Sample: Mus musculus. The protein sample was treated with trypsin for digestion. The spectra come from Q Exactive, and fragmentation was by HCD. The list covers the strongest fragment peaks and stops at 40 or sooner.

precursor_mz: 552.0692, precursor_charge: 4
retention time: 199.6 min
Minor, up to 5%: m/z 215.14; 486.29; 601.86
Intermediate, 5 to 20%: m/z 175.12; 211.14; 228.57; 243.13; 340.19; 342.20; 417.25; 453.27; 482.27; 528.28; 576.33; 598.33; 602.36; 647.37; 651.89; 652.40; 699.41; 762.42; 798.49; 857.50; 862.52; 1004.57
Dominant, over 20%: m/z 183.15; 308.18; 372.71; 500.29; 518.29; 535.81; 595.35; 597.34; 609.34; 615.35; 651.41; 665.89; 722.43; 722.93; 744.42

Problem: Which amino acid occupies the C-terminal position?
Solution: That is arginine (R).

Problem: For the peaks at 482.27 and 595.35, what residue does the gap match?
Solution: The gap is 113.08, which matches leucine or isoleucine (L/I), residue mass 113.08.

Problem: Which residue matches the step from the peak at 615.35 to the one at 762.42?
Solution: The spacing comes out at 147.07. That corresponds to phenylalanine (F), residue mass 147.07.

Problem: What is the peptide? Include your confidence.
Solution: RVPELPVAHAFLLFPTIER (confidence 0.99)

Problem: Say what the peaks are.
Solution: 175.12 [y1]; 183.15 [LP-CO internal]; 211.14 [LP internal]; 215.14 [TI internal]; 243.13 [EL internal]; 308.18 [y5(2+)]; 340.19 [PEL internal]; 417.25 [y3]; 482.27 [b4]; 500.29 [b9(2+)]; 518.29 [y4]; 535.81 [b10(2+)]; 595.35 [b5]; 597.34 [y5-H2O]; 609.34 [b11(2+)]; 615.35 [y5]; 665.89 [b12(2+)]; 722.43 [b13(2+)]; 722.93 [b13(2+) M+1]; 762.42 [y6]; 862.52 [b8]

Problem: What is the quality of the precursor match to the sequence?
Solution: Using the theoretical m/z of 552.0690, one obtains an error of +0.3 ppm.

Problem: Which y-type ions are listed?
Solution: y1, y3, y4, y5 and y6.

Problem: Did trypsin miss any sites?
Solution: 1, namely after R1.

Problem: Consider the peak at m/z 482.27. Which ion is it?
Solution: Ion: b4. m/z: 482.27. Corresponds to the first 4 residues (RVPE), charge 1+.